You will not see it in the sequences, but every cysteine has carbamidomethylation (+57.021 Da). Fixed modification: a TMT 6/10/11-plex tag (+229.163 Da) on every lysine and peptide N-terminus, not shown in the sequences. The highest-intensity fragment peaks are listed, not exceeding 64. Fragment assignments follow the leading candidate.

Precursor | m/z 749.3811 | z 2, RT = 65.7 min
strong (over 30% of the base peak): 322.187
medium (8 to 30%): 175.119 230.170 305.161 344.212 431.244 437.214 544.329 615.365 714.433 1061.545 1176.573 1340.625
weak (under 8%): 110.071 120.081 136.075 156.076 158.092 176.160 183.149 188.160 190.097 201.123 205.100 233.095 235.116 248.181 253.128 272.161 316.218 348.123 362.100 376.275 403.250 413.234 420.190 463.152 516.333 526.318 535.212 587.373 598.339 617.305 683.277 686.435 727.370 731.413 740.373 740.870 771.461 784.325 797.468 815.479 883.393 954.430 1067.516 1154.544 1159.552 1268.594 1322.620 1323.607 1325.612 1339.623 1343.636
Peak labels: 175.119: y1 +R, 322.187: y2 +F, 437.214: y3 +D, 683.277: y5 +MD, 784.325: y6 +T, 883.393: y7 +V, 954.430: y8 +A, 1067.516: y9 +L, 1154.544: y10 +S, 344.212: b1 +N, 431.244: b2 +S, 544.329: b3 +L, 615.365: b4 +A, 714.433: b5 +V, 815.479: b6 +T, 1061.545: b8 +MD, 1176.573: b9 +D, 158.092: y1-NH3, 305.161: y2-NH3, 420.190: y3-NH3, 535.212: y4-NH3, 413.234: b2-H2O, 526.318: b3-H2O, 598.339: b4-NH3, 797.468: b6-H2O, 1159.552: b9-NH3, 316.218: a1, 403.250: a2, 516.333: a3, 587.373: a4, 686.435: a5, 740.373: precursor-H2O++, 740.870: precursor-NH3++, 201.123: internal SL, 205.100: internal TM-CO, 233.095: internal TM, 272.161: internal SLA, 348.123: internal TMD, 362.100: internal MDD, 120.081: immonium F, 230.170: whole tag
Call: NSLAVTMDDFR
Posterior probability: 99%
Alternatives: none
PTMs: only the fixed ones
Formula: C61[13C]4H105N16[15N]O21S
Precursor error: -1.3 ppm
Share of listed intensity explained: 83%
Backbone bonds with an ion: 9 of 10
Species: Homo sapiens
Observed mass: 1496.748 Da
Order not shown by the fragments: M7-D8

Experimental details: Species in the dataset: Homo sapiens and Mus musculus. The sample: method: TMT isobaric labelling, high pH reversed-phase fractionation, nanoLC-MS/MS DDA; fraction: fraction 10. Proteins were proteolysed with trypsin. Frag. method: HCD.